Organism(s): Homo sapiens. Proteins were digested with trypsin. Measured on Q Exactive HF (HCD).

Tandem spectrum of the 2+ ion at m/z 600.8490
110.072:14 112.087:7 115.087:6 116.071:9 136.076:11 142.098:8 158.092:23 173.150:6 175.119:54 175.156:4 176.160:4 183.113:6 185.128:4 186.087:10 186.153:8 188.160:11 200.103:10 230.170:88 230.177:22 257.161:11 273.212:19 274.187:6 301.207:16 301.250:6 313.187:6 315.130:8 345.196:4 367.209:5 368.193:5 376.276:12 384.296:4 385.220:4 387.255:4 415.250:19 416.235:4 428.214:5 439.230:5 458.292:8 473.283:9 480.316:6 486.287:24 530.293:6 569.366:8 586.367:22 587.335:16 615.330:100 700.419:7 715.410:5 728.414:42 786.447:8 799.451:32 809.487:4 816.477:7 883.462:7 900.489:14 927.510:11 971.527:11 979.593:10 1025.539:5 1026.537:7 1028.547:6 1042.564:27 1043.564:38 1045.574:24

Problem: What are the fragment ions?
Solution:
112.087,imm(R-NH3)
158.092,y1-NH3
175.119,y1
185.128,int IA
186.087,int NA
200.103,int AQ
230.170,intact tag
257.161,y2-NH3
273.212,a1
274.187,y2
301.207,b1
313.187,int IAQ
315.130,int NAE
385.220,y3-NH3
387.255,a2
415.250,b2
428.214,int NAEI
458.292,a3
473.283,y4
486.287,b3
586.367,y5
587.335,a4
615.330,b4
700.419,a5
715.410,y6
728.414,b5
786.447,y7
799.451,b6
883.462,y8-NH3
900.489,y8
927.510,b7

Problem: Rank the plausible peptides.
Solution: (+229.16)-ANAEIAQVR (prob. 0.99)

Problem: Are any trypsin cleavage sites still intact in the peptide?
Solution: No.

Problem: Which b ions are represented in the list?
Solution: b1, b2, b3, b4, b5, b6 and b7.